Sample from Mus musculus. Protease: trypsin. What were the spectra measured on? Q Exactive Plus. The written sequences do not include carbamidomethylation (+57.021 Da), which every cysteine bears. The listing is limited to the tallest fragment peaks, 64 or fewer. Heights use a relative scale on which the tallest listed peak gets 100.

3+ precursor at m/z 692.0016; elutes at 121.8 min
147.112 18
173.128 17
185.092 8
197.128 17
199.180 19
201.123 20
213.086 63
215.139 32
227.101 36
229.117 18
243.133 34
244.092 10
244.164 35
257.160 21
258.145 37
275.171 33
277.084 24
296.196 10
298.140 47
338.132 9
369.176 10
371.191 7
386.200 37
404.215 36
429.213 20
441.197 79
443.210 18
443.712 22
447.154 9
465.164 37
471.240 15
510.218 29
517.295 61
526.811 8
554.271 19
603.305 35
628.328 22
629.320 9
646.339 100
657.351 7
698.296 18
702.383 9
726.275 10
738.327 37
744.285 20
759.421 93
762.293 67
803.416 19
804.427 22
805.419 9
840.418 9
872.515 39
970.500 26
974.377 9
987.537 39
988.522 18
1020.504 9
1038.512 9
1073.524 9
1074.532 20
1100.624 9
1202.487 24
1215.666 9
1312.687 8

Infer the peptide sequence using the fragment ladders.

The precursor at m/z 692.0016, charge 3+, has a neutral mass of 2072.983 Da.

Take water plus a proton (19.018) as the start and read the y series from the C-terminus:
y1 147.112: +128.094 = K
y2 275.171: +128.059 = Q
y3 404.215: +129.044 = E
y4 517.295: +113.080 = L/I
y5 646.339: +129.044 = E
y6 759.421: +113.082 = L/I
y7 872.515: +113.094 = L/I
y8 987.537: +115.022 = D
y9 1100.624: +113.087 = L/I
y10 1215.666: +115.042 = D
Last y ion to whole peptide (MH+): 858.32 = an unresolved gap

b series, read from the N-terminus, starting from a proton (1.007):
b 465.164: +464.157 = an unresolved gap
b 762.293: +297.129 = an unresolved gap
b 974.377: +212.084 = perhaps D + P (order unknown)
b 1202.487: +228.110 = perhaps D + L/I, or E + V, or M + P (order unknown)

Across the two ladders, b 762.293 to the complement of y 1215.666: 97.04 = P

Together the steps give [464.157 Da][297.129 Da]PDLDLLELEQK, with each open stretch written as its mass. Mass does not tell L from I, so L stands for either.

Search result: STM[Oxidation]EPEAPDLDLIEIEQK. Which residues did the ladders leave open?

Gap 464.157 -> STM[Oxidation]E (464.158)
Gap 297.129 -> PEA (297.132)
Its calculated mass is 2072.982 Da, and the precursor gives 2072.983.

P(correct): 0.99
Ion assignments: 147.112 (y1); 275.171 (y2); 404.215 (y3); 517.295 (y4); 646.339 (y5); 759.421 (y6); 872.515 (y7); 987.537 (y8); 1100.624 (y9); 1215.666 (y10); 1312.687 (y11); 805.419 (y14 2+); 465.164 (b4); 762.293 (b7); 974.377 (b9); 1202.487 (b11); 257.160 (y2-H2O); 258.145 (y2-NH3); 386.200 (y3-H2O); 628.328 (y5-H2O); 629.320 (y5-NH3); 970.500 (y8-NH3); 447.154 (b4-H2O); 698.296 (b7-CH4SO); 744.285 (b7-H2O); 185.092 (internal PD-CO); 201.123 (internal DL-CO); 213.086 (internal PD); 215.139 (internal IE-CO); 227.101 (internal EP); 229.117 (internal DL); 243.133 (internal IE); 277.084 (internal M[Oxidation]E); 298.140 (internal PEA); 371.191 (internal IEQ); 441.197 (internal PDLD); 510.218 (internal PEAPD)